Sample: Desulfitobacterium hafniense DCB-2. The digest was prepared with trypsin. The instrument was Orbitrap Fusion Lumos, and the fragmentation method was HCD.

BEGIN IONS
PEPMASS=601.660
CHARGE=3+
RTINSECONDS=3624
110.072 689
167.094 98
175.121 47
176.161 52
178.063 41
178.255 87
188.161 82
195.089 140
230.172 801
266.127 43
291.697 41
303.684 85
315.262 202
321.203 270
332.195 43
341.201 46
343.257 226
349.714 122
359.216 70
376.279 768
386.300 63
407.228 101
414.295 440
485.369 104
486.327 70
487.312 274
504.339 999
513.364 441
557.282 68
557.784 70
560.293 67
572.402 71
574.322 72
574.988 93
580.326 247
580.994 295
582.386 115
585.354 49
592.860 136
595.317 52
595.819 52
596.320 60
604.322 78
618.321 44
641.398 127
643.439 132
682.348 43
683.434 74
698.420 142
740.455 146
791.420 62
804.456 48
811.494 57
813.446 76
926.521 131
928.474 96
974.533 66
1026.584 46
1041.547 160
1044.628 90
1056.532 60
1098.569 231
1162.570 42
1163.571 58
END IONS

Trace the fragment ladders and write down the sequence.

Precursor m/z 601.660 at 3+ works out to 1801.958 Da neutral mass.

From the C-terminus, the y series, with water plus one proton (19.018) as its origin:
y1 376.279: +357.261 = K(+229.16)
y2 504.339: +128.060 = Q
y3 641.398: +137.059 = H
y4 698.420: +57.022 = G
y5 813.446: +115.026 = D
y6 928.474: +115.028 = D
y 1056.532: +128.058 = a gap that could be Q, or A + G
Subtracting the last y ion from MH+: 746.43 = a gap that could be C(+57.02) + K(+229.16), after taking off the terminal +229.16

b series from the N-terminal end, starting value H+ (1.007):
b1 343.257: +342.250 = L/I with the terminal +229.16
b2 414.295: +71.038 = A
b3 513.364: +99.069 = V
b 804.456: +291.092 = an unassigned stretch
b 1162.570: +358.114 = an unassigned stretch
The whole peptide (MH+ - H2O) lies 622.38 above the last b ion, matching an unassigned stretch

b 513.364 plus y 1056.532 differs from the neutral mass plus two protons by 234.08 = a gap that could be M(+15.99) + S
b 804.456 plus y 1056.532 differs from the neutral mass plus two protons by 57.02 = G
b 804.456 plus y 928.474 differs from the neutral mass plus two protons by 71.04 = A

What the steps support is (+229.16)-LAV<gap 234.08>GADDGHQK(+229.16); they leave the rest open. Read L as L or I.

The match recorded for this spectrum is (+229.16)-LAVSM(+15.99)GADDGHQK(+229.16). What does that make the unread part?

SM(+15.99) weighs 234.067, for the gap of 234.08.
The peptide's calculated mass is 1801.940 Da.

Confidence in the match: almost certain, 99%
Matched peaks:
- imm(H), 110.072
- internal GH-CO, 167.094
- internal GH, 195.089
- cleaved tag, 230.172
- internal HQ, 266.127
- a1, 315.262
- y3^2, 321.203
- y4-NH3^2, 341.201
- b1, 343.257
- y4^2, 349.714
- y1, 376.279
- a2, 386.300
- y5^2, 407.228
- b2, 414.295
- a3, 485.369
- y2-H2O, 486.327
- y2-NH3, 487.312
- y2, 504.339
- b3, 513.364
- precursor-CH4SO^3, 580.326
- b4-H2O, 582.386
- y3, 641.398
- b5-CH4SO, 683.434
- y4, 698.420
- b6-CH4SO, 740.455
- b6, 804.456
- b7-CH4SO, 811.494
- y5, 813.446
- b8-CH4SO, 926.521
- y6, 928.474
- b9-CH4SO, 1041.547
- y8, 1056.532
- b10-CH4SO, 1098.569
- b10, 1162.570
- b10 M+1, 1163.571